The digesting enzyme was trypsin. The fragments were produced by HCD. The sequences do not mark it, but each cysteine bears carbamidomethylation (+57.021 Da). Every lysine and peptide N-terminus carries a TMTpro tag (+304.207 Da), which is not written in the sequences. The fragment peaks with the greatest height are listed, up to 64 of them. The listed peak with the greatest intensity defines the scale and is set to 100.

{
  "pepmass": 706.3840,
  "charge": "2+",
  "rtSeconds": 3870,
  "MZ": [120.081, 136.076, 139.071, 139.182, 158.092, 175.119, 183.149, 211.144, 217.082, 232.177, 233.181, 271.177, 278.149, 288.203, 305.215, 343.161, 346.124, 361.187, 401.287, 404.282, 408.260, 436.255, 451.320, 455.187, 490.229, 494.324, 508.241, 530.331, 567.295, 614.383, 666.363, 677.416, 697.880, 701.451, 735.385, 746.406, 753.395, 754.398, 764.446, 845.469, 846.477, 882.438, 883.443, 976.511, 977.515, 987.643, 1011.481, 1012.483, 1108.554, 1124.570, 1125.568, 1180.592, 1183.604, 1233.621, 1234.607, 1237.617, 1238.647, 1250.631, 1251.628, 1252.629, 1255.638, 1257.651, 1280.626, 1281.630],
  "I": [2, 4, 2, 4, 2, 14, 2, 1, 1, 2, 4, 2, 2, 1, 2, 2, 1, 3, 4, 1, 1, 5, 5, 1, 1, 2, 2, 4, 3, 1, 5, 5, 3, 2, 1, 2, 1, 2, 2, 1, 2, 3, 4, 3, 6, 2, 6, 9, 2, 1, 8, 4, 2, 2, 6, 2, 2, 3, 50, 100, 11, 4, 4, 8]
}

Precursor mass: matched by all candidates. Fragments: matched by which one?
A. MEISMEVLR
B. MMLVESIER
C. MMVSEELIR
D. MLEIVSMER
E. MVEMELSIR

It is C, MMVSEELIR.

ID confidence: 99%
Peak assignments: {"158.092": "y1-NH3+", "175.119": "y1+", "271.177": "y2-NH3+", "288.203": "y2+", "305.215": "tag ion", "401.287": "y3+", "408.260": "a1+", "436.255": "b1+", "530.331": "y4+", "567.295": "b2+", "666.363": "b3+", "735.385": "b4-H2O+", "746.406": "y6+", "753.395": "b4+", "845.469": "y7+", "882.438": "b5+", "976.511": "y8+", "1011.481": "b6+", "1124.570": "b7+"}